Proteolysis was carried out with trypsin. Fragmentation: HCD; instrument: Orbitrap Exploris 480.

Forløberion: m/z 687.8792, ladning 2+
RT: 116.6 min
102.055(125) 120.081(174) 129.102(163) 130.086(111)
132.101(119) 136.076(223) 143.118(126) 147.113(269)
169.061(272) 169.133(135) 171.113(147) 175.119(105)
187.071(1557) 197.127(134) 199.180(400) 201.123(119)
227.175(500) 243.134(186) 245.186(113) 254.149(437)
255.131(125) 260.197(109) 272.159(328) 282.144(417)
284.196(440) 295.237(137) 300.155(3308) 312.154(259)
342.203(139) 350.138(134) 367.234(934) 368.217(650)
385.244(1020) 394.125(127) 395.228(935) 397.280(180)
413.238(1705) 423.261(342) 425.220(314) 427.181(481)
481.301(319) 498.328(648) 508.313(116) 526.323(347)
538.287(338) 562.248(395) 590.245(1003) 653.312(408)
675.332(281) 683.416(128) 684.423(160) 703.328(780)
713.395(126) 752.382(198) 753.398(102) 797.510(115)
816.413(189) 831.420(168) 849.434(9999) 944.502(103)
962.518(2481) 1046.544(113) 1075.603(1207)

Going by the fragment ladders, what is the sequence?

Precursor neutral mass is 1373.744 Da (m/z 687.8792, charge state 2+).

y series, C-terminal end first, starting from the mass of water plus a proton (19.018):
y1 147.113: +128.095 = K
y2 260.197: +113.084 = L/I
y3 423.261: +163.064 = Y
y4 538.287: +115.026 = D
y5 653.312: +115.025 = D
y6 752.382: +99.070 = V
y7 849.434: +97.052 = P
y8 962.518: +113.084 = L/I
y9 1075.603: +113.085 = L/I
Intact peptide (MH+) less the final y ion: 299.15 = a gap, perhaps L/I + W

Take a proton (1.007) as the start and read the b series from the N-terminus:
b 187.071: +186.064 = a gap, perhaps W, or A + D, or E + G
b 300.155: +113.084 = L/I
b 413.238: +113.083 = L/I
b 526.323: +113.085 = L/I

Together the steps give {186.064}LLLPVDDYLK, with each open stretch written as its mass. L is written for L/I.

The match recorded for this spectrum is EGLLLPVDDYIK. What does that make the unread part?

186.064 = EG (calculated 186.064)
The peptide's calculated mass is 1373.744 Da.

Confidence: 0.99
Ions assigned: [(102.055, "a1"), (129.102, "y1-H2O"), (130.086, "y1-NH3"), (136.076, "immonium Y"), (143.118, "int. GL-CO"), (147.113, "y1"), (169.061, "b2-H2O"), (169.133, "int. PV-CO"), (171.113, "int. GL"), (187.071, "b2"), (197.127, "int. PV"), (199.180, "int. LL-CO"), (227.175, "int. LL"), (260.197, "y2"), (272.159, "a3"), (282.144, "b3-H2O"), (284.196, "int. GLL"), (300.155, "b3"), (312.154, "int. PVD"), (385.244, "a4"), (394.125, "int. DDY"), (395.228, "b4-H2O"), (397.280, "int. GLLL"), (413.238, "b4"), (423.261, "y3"), (425.220, "y7++"), (427.181, "int. PVDD"), (498.328, "a5"), (508.313, "b5-H2O"), (526.323, "b5"), (538.287, "y4"), (590.245, "int. PVDDY"), (653.312, "y5"), (703.328, "int. PVDDYI"), (752.382, "y6"), (831.420, "y7-H2O"), (849.434, "y7"), (944.502, "y8-H2O"), (962.518, "y8"), (1075.603, "y9")]